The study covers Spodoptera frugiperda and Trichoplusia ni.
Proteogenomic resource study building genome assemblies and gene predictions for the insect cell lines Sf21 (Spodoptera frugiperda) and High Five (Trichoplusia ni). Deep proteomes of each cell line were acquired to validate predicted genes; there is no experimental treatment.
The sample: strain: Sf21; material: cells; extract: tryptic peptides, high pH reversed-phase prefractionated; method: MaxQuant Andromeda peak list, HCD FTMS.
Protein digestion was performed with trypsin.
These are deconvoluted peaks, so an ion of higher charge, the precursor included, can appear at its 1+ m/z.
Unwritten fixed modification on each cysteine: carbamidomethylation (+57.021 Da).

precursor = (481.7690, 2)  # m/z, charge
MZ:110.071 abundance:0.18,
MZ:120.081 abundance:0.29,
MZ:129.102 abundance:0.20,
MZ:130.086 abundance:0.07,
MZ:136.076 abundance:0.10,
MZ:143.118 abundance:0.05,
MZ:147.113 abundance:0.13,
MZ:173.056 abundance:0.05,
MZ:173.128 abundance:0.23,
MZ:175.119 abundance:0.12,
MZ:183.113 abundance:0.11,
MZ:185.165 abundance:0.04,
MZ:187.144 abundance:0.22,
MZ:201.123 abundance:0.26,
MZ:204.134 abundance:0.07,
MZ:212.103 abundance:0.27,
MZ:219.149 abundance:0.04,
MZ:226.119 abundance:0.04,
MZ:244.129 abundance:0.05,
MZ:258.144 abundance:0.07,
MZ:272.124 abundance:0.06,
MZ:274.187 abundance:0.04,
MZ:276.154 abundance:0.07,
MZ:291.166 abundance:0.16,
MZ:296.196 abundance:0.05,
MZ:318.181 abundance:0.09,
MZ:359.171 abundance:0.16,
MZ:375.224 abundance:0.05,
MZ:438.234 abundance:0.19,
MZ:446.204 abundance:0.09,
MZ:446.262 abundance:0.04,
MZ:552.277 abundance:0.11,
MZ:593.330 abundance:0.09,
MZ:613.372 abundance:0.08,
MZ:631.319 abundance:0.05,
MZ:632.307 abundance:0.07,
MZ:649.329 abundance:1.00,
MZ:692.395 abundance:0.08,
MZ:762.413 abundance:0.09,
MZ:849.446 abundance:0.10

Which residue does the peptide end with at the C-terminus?
Lysine, written K.

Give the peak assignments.
147.113: y1
204.134: y2
291.166: y3
438.234: y4
552.277: y5
649.329: y6
762.413: y7
849.446: y8
201.123: b2
129.102: y1-H2O
130.086: y1-NH3
631.319: y6-H2O
632.307: y6-NH3
183.113: b2-H2O
296.196: b3-H2O
173.128: a2
212.103: internal PN
359.171: internal PNF
446.204: internal PNFS
120.081: F immonium

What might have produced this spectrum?
ISIPNFSGK
Match probability: 0.99

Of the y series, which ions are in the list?
y1, y2, y3, y4, y5, y6, y7 and y8.

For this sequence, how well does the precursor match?
The calculated m/z equals 481.7689; accordingly, the error equals +0.2 ppm.

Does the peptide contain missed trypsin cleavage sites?
There are none.